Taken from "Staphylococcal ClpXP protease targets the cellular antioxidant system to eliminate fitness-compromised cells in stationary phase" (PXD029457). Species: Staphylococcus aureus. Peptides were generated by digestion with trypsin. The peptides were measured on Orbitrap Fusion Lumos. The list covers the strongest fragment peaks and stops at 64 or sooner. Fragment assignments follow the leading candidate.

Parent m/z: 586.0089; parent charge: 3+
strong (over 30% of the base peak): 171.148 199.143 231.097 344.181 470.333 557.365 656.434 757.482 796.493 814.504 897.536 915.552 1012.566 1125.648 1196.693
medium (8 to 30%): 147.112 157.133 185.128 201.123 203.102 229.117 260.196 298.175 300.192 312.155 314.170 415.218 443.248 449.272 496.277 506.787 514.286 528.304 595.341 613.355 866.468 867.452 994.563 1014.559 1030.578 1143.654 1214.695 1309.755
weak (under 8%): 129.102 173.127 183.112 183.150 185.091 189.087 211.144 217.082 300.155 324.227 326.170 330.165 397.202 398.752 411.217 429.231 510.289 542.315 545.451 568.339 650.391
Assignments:
147.112  y1 +K
260.196  y2 +L
470.333  y4 +PL
557.365  y5 +S
656.434  y6 +V
757.482  y7 +T
814.504  y8 +G
915.552  y9 +T
1030.578  y10 +D
1143.654  y11 +L
1214.695  y12 +A
199.143  b2 +VV
300.192  b3 +T
429.231  b4 +E
542.315  b5 +L
613.355  b6 +A
129.102  y1-H2O
796.493  y8-H2O
398.752  y8-H2O²⁺
897.536  y9-H2O
449.272  y9-H2O²⁺
1012.566  y10-H2O
506.787  y10-H2O²⁺
1125.648  y11-H2O
1196.693  y12-H2O
1309.755  y13-H2O
595.341  b6-H2O
171.148  a2
157.133  int. LA-CO
173.127  int. VT-CO
183.112  int. VT-H2O
183.150  int. PL-CO
185.091  int. SP
185.128  int. LA
189.087  int. DT-CO
201.123  int. VT
203.102  int. TE-CO
211.144  int. PL
217.082  int. DT
229.117  int. LD
231.097  int. TE
298.175  int. SPL
300.155  int. ALD
312.155  int. VTE-H2O
314.170  int. ELA
324.227  int. PLL
326.170  int. TEL-H2O
330.165  int. VTE
344.181  int. TEL
415.218  int. TELA
443.248  int. VTEL
Top hit: VVTELALDTGTVSPLLK - confident, 99%
Modified residues: none | Formula: C79H138N18O26 | Calculated mass: 1755.0030 Da | Mass error: +1.1 ppm | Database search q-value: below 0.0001 | Protein: HTH-type transcriptional regulator MgrA (mgrA, P0C1S0) | Protein positions: 58-74 | Protein's organism: Staphylococcus aureus